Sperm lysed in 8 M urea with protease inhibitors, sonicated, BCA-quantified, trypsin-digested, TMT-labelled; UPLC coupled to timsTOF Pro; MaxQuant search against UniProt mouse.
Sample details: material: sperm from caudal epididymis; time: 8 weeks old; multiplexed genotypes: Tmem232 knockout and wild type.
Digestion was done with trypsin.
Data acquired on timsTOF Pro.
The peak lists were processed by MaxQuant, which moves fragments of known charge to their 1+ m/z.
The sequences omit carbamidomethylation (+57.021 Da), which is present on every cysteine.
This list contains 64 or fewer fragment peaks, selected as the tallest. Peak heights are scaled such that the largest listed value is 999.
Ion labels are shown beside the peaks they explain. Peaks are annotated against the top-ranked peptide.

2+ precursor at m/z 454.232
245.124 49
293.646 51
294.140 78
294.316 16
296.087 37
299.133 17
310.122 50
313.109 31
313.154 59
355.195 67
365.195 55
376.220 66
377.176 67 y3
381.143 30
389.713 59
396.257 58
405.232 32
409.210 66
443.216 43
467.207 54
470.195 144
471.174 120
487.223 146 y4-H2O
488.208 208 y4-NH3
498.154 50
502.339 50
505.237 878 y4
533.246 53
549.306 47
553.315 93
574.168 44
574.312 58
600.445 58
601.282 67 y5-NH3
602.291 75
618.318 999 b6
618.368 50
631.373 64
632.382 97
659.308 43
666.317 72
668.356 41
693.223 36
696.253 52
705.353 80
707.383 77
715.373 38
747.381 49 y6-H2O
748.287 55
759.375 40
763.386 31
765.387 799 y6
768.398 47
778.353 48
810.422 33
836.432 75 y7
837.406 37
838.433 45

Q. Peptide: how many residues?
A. Residues: 8.

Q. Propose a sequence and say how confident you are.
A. AAFLQSDR
Confidence: 99%
Also possible: -

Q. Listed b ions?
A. b6.

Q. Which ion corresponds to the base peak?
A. m/z: 618.318 | Ion: b6 | Description: the first 6 residues (AAFLQS), charge 1+